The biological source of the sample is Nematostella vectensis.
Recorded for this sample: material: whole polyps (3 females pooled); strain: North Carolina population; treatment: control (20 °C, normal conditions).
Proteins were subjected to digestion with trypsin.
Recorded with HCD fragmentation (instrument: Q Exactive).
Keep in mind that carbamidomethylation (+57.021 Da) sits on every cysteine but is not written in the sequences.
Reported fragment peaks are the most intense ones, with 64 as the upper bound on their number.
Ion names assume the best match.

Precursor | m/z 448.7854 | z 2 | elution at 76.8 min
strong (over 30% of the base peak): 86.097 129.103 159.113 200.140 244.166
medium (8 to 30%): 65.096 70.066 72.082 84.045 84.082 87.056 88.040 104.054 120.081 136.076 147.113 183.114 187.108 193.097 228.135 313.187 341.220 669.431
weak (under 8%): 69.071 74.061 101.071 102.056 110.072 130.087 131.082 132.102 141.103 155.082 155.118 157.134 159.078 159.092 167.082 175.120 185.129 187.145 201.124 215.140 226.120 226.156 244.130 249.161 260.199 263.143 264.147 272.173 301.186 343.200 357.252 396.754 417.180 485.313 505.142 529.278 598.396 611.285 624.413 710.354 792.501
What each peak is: y1 +K 147.113, y2 +P 244.166, y3 +L 357.252, y4 +Q 485.313, y5 +I 598.396, y6 +A 669.431, b2 +NI 228.135, y1-H2O 129.103, y1-NH3 130.087, y2-H2O 226.156, a1 87.056, a2 200.140, internal AIQ 313.187, imm P 70.066, imm Q-NH3 84.045, imm K-NH3 84.082, imm L/I 86.097, imm Q 101.071
Hits:
1. NIAIQLPK (confidence 0.99)
Modified residues: none
Chemical formula: C41H73N11O11
Mass error: +8.0 ppm
Matched intensity: 51%
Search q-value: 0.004
From protein: Dolichyl-diphosphooligosaccharide--protein glycosyltransferase subunit 2 (NEMVEDRAFT_v1g245416, A7SI16)
Organism: Nematostella vectensis
Observed mass: 895.556 Da
Residues the ladder does not order: N1-I2